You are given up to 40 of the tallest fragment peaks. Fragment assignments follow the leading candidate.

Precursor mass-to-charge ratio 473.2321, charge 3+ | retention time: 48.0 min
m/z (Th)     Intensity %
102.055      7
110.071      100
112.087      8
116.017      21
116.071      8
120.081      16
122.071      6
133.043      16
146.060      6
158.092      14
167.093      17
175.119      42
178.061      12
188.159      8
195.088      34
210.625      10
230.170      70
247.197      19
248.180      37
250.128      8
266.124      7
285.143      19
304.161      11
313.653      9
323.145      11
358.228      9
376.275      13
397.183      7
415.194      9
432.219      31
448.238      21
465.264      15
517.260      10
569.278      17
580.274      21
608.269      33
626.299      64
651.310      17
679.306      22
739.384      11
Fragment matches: 175.12 -> y1, 304.16 -> y2, 432.22 -> y3, 569.28 -> y4, 285.14 -> y4(2+), 626.30 -> y5, 313.65 -> y5(2+), 739.38 -> y6, 448.24 -> b1, 608.27 -> b2, 679.31 -> b3, 158.09 -> y1-NH3, 415.19 -> y3-NH3, 580.27 -> a2, 651.31 -> a3, 167.09 -> GH-CO internal, 195.09 -> GH internal, 266.12 -> HQ internal, 323.15 -> GHQ internal, 102.06 -> immonium E, 110.07 -> immonium H, 112.09 -> immonium R-NH3, 133.04 -> immonium C(cam), 230.17 -> tag ion
Matches:
- (tmt)-W(diox)C(cam)AIGHQER - 90%
Modifications: a TMT 6/10/11-plex tag on the N-terminus, dioxidation on W1 and carbamidomethylation on C2 | Formula: C57[13C]4H93N18[15N]O18S | Precursor mass error: -1.9 ppm | Intensity explained: 75% | Cleavages seen: 8 of 8 | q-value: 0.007 | Organism: Bos taurus | Observed mass: 1416.674 Da | Stretches of unproven order: none

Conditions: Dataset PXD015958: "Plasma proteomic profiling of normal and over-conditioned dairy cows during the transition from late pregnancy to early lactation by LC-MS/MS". The sample comes from Bos taurus. Experimental condition: strain: Holstein; material: blood plasma. Digestion was done with trypsin. The spectra were recorded on Q Exactive Plus.